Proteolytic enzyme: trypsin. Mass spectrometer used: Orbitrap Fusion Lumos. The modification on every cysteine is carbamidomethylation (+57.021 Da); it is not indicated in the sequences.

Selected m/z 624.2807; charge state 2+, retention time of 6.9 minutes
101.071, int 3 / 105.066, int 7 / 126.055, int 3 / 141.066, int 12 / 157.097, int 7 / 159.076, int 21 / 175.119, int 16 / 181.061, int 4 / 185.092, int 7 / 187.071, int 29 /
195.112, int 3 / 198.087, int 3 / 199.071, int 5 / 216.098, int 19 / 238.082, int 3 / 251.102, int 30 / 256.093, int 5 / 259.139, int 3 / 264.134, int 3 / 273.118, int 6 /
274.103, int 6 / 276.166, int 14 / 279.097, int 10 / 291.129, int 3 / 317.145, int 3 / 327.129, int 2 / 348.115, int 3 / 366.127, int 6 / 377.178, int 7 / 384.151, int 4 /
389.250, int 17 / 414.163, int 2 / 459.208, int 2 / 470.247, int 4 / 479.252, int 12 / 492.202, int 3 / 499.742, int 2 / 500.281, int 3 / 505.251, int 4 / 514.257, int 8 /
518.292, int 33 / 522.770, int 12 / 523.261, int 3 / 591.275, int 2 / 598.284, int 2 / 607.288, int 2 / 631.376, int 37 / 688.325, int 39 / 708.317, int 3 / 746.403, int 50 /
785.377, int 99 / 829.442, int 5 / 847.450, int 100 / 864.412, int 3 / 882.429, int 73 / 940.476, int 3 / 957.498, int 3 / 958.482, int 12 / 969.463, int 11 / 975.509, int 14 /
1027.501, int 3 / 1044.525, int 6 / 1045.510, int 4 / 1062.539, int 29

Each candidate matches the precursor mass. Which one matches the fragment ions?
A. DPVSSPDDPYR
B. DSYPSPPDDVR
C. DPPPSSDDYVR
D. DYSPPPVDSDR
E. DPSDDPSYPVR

Option D. b and y ions matched: 1 for A, 6 for B, 1 for C, 10 for D and 1 for E.

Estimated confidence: near certain
Peak labels: y7 785.377 | y8 882.429 | y6 688.325 | a2 251.102 | y1 175.119 | y9 969.463 | b2 279.097 | y3 377.178 | y2-NH3 273.118 | b3 366.127 | b3-H2O 348.115 | y4 492.202 | y8-H2O 864.412 | y5 591.275